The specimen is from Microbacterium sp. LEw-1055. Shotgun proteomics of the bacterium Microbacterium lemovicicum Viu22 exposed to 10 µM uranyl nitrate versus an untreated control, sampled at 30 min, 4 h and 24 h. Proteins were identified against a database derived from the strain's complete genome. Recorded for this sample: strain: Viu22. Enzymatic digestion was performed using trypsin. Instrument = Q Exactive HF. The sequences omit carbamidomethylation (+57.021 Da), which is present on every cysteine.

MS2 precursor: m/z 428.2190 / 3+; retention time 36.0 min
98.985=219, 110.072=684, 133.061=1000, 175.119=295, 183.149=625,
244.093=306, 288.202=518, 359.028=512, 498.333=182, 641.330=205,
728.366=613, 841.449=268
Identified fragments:
110.072  Imm-H
728.366  y6
288.202  y2
244.093  b2
175.119  y1
841.449  y7
641.330  y5
Hits:
- DQTPLSSHELR (very strong, 99%)
Modified residues: none
Mass error: +3.0 ppm
Bonds covered: 6 of 10
Neutral mass: 1281.635 Da
Stretches of unproven order: D1-Q2, T3-P4, S7-E9